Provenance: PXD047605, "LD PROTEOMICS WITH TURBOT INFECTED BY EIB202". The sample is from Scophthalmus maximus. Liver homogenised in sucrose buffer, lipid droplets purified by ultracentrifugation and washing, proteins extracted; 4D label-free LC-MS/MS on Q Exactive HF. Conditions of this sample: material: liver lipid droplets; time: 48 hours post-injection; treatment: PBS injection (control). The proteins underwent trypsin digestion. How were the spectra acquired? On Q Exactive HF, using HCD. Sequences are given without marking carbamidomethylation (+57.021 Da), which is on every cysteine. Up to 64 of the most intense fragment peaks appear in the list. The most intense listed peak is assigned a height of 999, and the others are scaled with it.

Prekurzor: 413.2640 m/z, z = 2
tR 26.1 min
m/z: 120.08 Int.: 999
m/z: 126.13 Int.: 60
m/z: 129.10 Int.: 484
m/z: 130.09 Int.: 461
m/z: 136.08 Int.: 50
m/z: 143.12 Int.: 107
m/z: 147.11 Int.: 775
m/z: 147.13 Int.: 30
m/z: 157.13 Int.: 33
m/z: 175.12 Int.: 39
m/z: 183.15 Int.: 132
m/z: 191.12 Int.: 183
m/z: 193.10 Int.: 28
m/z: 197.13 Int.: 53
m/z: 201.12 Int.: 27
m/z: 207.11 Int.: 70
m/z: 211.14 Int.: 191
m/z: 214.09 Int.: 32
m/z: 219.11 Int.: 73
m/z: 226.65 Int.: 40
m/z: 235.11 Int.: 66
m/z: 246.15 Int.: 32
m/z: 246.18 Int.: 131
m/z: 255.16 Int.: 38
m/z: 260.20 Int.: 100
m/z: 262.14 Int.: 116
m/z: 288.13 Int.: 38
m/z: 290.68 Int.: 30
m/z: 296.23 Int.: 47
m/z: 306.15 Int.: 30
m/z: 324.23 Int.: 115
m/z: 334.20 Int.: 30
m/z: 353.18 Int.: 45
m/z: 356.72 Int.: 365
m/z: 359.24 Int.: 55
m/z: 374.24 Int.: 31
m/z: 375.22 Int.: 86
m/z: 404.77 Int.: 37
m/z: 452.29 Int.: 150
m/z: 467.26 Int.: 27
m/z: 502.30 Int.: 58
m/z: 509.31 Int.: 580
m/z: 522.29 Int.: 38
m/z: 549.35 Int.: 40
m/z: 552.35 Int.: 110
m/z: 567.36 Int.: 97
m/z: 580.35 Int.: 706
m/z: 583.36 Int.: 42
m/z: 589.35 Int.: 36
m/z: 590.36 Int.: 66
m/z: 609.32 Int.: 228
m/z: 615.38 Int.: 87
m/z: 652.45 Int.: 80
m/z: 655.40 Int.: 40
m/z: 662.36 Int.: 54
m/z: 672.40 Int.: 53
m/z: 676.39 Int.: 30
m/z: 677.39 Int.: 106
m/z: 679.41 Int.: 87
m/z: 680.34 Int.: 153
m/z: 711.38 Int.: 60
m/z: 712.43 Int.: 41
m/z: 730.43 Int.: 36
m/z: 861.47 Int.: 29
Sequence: PLLQGAVK
Confidence: near certain, 99%
Other contenders: none in contention
Modified residues: none
Elemental formula: C38H68N10O10
Intensity explained: 50%
Cleavages seen: 6 of 7
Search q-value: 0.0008
Termini: one end was not made by the enzyme
Assigned peaks:
m/z: 120.08 Int.: 999 ?
m/z: 126.13 Int.: 60 ?
m/z: 129.10 Int.: 484 y1-H2O
m/z: 130.09 Int.: 461 y1-NH3
m/z: 136.08 Int.: 50 ?
m/z: 143.12 Int.: 107 ?
m/z: 147.11 Int.: 775 y1
m/z: 147.13 Int.: 30 ?
m/z: 157.13 Int.: 33 ?
m/z: 175.12 Int.: 39 ?
m/z: 183.15 Int.: 132 a2
m/z: 191.12 Int.: 183 ?
m/z: 193.10 Int.: 28 ?
m/z: 197.13 Int.: 53 ?
m/z: 201.12 Int.: 27 ?
m/z: 207.11 Int.: 70 ?
m/z: 211.14 Int.: 191 b2
m/z: 214.09 Int.: 32 ?
m/z: 219.11 Int.: 73 ?
m/z: 226.65 Int.: 40 ?
m/z: 235.11 Int.: 66 ?
m/z: 246.15 Int.: 32 ?
m/z: 246.18 Int.: 131 y2
m/z: 255.16 Int.: 38 ?
m/z: 260.20 Int.: 100 ?
m/z: 262.14 Int.: 116 ?
m/z: 288.13 Int.: 38 ?
m/z: 290.68 Int.: 30 ?
m/z: 296.23 Int.: 47 a3
m/z: 306.15 Int.: 30 ?
m/z: 324.23 Int.: 115 b3
m/z: 334.20 Int.: 30 ?
m/z: 353.18 Int.: 45 ?
m/z: 356.72 Int.: 365 ?
m/z: 359.24 Int.: 55 ?
m/z: 374.24 Int.: 31 y4
m/z: 375.22 Int.: 86 ?
m/z: 404.77 Int.: 37 ?
m/z: 452.29 Int.: 150 b4
m/z: 467.26 Int.: 27 ?
m/z: 502.30 Int.: 58 y5
m/z: 509.31 Int.: 580 b5
m/z: 522.29 Int.: 38 ?
m/z: 549.35 Int.: 40 ?
m/z: 552.35 Int.: 110 a6
m/z: 567.36 Int.: 97 ?
m/z: 580.35 Int.: 706 b6
m/z: 583.36 Int.: 42 ?
m/z: 589.35 Int.: 36 ?
m/z: 590.36 Int.: 66 ?
m/z: 609.32 Int.: 228 ?
m/z: 615.38 Int.: 87 y6
m/z: 652.45 Int.: 80 ?
m/z: 655.40 Int.: 40 ?
m/z: 662.36 Int.: 54 ?
m/z: 672.40 Int.: 53 ?
m/z: 676.39 Int.: 30 ?
m/z: 677.39 Int.: 106 ?
m/z: 679.41 Int.: 87 b7
m/z: 680.34 Int.: 153 ?
m/z: 711.38 Int.: 60 ?
m/z: 712.43 Int.: 41 ?
m/z: 730.43 Int.: 36 ?
m/z: 861.47 Int.: 29 ?